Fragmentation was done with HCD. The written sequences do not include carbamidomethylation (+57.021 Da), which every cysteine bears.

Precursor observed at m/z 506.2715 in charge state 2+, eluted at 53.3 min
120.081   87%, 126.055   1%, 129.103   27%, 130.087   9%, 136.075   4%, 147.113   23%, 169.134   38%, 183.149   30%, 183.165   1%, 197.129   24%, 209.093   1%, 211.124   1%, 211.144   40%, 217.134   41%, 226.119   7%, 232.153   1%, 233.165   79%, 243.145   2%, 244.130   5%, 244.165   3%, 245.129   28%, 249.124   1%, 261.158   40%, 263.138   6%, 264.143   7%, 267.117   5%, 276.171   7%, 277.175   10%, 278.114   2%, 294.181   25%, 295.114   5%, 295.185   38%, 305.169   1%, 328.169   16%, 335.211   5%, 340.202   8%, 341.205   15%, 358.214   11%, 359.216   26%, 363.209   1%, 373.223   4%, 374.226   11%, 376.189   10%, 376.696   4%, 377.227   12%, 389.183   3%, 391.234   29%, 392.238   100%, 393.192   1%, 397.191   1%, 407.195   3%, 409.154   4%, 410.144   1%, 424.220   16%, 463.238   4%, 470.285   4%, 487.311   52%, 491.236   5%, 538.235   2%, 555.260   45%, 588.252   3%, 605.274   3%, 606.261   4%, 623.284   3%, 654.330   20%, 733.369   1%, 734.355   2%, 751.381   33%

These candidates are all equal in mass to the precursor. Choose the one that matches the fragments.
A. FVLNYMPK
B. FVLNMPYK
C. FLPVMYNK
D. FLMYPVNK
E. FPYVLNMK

C = FLPVMYNK. Matched b and y ion counts: 2 for A, 1 for B, 8 for C, 5 for D and 2 for E.

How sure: 99%
Matched peaks:
y1 147.11
y3 424.22
y4 555.26
y5 654.33
y6(2+) 376.19
b2 261.16
b3 358.21
b6 751.38
y1-18 129.10
y1-17 130.09
y2-17 244.13
y3-17 407.20
y4-17 538.24
y6-17 734.36
b2-18 243.15
b3-18 340.20
b6-18 733.37
a2 233.17
int. PVM 328.17
int. MYN 409.15
int. PVMY 491.24
int. PVMYN 605.27
imm(F) 120.08
imm(Y) 136.08